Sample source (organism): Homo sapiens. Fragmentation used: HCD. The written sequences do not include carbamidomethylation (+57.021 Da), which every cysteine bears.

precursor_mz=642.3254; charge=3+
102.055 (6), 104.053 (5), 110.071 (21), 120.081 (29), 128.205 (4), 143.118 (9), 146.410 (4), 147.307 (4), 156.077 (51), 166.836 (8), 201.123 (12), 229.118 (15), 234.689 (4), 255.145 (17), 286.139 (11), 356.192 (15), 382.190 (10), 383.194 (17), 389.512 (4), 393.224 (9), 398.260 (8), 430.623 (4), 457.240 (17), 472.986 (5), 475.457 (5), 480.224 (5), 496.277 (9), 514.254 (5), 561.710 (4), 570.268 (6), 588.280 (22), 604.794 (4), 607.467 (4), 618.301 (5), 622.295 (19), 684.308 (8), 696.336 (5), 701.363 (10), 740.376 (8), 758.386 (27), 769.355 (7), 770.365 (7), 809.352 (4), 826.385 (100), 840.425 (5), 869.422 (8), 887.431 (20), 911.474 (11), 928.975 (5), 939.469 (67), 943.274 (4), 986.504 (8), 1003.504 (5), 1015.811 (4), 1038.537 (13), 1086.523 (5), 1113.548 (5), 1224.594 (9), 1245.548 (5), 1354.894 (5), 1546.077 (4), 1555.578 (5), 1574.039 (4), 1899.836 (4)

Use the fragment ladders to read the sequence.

The precursor has m/z 642.3254 and charge 3+, which gives a neutral mass of 1923.954 Da.

We read the y series from the C-terminus, starting from water plus a proton (19.018):
y1 156.077: +137.059 = H
y2 255.145: +99.068 = V
y3 356.192: +101.047 = T
y4 457.240: +101.048 = T
y5 588.280: +131.040 = M
y6 701.363: +113.083 = L/I
y7 758.386: +57.023 = G
y8 887.431: +129.045 = E
y9 986.504: +99.073 = V
Subtract the last y ion from the whole peptide (MH+): 938.46 = a stretch that the mass alone does not identify

b series read N-terminus first; origin at a proton (1.007):
b ion 393.224: +392.217 = a stretch that the mass alone does not identify
b ion 622.295: +229.071 = a gap consistent with D + N
b ion 769.355: +147.060 = F
b ion 826.385: +57.030 = G
b ion 939.469: +113.084 = L/I
b ion 1038.537: +99.068 = V
b ion 1224.594: +186.057 = a gap consistent with A + D, or E + G

These singly charged ions give only part of the sequence: <392.217><229.071>FGLVEGLMTTVH. L = Leu or Ile.

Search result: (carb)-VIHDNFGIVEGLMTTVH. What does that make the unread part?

- (carb)-VIH: calculated 392.217, observed 392.217
- DN: calculated 229.070, observed 229.071
Total: 1923.951 Da calculated, 1923.954 Da from the precursor.

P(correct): 99%
Explained peaks:
imm. E: 102.055
imm. M: 104.053
imm. H: 110.071
imm. F: 120.081
y1: 156.077
internal TV: 201.123
internal VE: 229.118
y2: 255.145
internal VEG: 286.139
y3: 356.192
b3: 393.224
y4: 457.240
y5-H2O: 570.268
y5: 588.280
b5: 622.295
y6: 701.363
y7-H2O: 740.376
y7: 758.386
b6: 769.355
b7-NH3: 809.352
b7: 826.385
y8-H2O: 869.422
y8: 887.431
a8: 911.474
b8: 939.469
y9: 986.504
b9: 1038.537
b11: 1224.594